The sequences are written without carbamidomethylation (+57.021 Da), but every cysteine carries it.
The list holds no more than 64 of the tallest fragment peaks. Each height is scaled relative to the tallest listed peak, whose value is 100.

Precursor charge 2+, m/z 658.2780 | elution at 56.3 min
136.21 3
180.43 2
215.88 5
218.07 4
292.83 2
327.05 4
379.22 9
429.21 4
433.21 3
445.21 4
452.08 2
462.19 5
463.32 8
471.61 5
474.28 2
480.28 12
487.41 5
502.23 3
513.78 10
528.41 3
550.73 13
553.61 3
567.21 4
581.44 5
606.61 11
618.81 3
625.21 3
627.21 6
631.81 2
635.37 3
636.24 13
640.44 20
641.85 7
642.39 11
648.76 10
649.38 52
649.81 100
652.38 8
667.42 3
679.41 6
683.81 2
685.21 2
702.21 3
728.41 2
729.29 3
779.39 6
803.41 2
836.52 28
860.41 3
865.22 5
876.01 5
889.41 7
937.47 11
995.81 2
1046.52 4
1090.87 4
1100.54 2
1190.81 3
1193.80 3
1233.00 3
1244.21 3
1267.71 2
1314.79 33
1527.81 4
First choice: TNYTGDPDSFAK (prob. 99%)
Elemental formula: C57H82N14O22
Monoisotopic mass: 1314.5728 Da
Explained intensity: 32%
Backbone bonds with an ion: 7 of 11
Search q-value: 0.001
Order not fixed by the main ion series: T1-N2, D8-F10, A11-K12
Assigned peaks: {"218.07": "y2", "567.21": "y5", "779.39": "y7", "836.52": "y8", "937.47": "y9", "1100.54": "y10", "550.73": "y10^2", "379.22": "b3", "480.28": "b4", "652.38": "b6", "462.19": "b4-18", "463.32": "b4-17", "635.37": "b6-17", "649.38": "precursor-18^2", "136.21": "imm Y"}

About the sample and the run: Species: Desulfonema magnum str. Montpellier. Recorded for this sample: material: cells; medium: 3-phenylpropanoate; extract: whole-cell lysate, in-solution tryptic digest (shotgun). The peptides come from proteins digested with trypsin. Measured on Bruker Daltonics amaZon series. Fragment m/z values are accurate only to about 0.5.